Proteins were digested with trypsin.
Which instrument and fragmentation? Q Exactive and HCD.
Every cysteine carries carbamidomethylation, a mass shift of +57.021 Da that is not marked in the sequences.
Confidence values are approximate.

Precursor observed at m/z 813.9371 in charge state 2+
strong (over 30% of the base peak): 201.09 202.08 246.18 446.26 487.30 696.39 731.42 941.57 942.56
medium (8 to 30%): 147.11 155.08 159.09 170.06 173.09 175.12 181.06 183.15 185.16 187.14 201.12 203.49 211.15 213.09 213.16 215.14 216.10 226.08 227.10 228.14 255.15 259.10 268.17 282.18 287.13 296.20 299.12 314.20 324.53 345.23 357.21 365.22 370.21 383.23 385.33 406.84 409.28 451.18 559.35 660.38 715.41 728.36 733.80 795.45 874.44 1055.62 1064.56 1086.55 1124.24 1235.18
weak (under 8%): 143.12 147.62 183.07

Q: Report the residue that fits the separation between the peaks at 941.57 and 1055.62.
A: Spacing 114.05 -> asparagine (N), residue mass 114.04.

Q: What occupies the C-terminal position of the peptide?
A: The residue is lysine (K).

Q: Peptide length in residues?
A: Length: 16 residues.

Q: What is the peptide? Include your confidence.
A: AENSGLNPIATLAEVK
How sure: 0.99
Other candidates: none

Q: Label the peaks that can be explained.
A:
ion	m/z
y1	147.11
a2	173.09
b2-H2O	183.07
b2	201.09
y2	246.18
int(NSG)	259.10
int(PIA)	282.18
a3	287.13
y3-H2O	357.21
int(PIAT)	383.23
y4	446.26
y5	559.35
y6	660.38
y7	731.42
y9	941.57
y10	1055.62

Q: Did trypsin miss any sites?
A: None.

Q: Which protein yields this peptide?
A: T-complex protein 1 subunit epsilon (MMYC01_200049, A0A150AS76), residues 468 to 483.